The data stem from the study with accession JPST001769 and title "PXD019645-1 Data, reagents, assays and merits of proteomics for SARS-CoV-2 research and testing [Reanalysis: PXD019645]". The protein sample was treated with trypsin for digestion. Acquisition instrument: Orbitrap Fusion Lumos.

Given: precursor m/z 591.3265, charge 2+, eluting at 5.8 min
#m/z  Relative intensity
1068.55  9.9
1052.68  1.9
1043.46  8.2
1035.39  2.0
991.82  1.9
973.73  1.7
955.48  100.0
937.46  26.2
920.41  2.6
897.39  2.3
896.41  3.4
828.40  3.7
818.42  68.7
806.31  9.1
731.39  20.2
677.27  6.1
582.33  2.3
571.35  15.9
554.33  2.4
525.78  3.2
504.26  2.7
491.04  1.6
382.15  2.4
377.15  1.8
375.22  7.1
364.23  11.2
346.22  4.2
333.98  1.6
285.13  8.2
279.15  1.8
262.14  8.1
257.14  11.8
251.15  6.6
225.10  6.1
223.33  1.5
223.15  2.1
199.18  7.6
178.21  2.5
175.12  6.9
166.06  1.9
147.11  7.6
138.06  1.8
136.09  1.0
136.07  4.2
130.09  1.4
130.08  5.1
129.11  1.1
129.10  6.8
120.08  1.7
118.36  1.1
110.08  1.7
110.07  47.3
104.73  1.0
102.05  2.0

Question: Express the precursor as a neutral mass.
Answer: 1180.638 Da, from (m/z − 1.00728) × 2.

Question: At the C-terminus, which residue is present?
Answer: That is arginine (R).

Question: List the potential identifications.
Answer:
  ILHSC(+57.02)PSVLR [firm, 99%]

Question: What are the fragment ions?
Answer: 110.07 imm H | 175.12 y1 | 199.18 a2 | 223.15 internal LH-CO | 225.10 internal HS | 251.15 internal LH | 346.22 b3-H2O | 364.23 b3 | 504.26 b9 2+ | 525.78 y9-H2O 2+ | 554.33 y5-NH3 | 571.35 y5 | 582.33 p-H2O 2+ | 731.39 y6 | 818.42 y7 | 937.46 y8-H2O | 955.48 y8 | 1068.55 y9

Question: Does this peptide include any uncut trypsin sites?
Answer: No.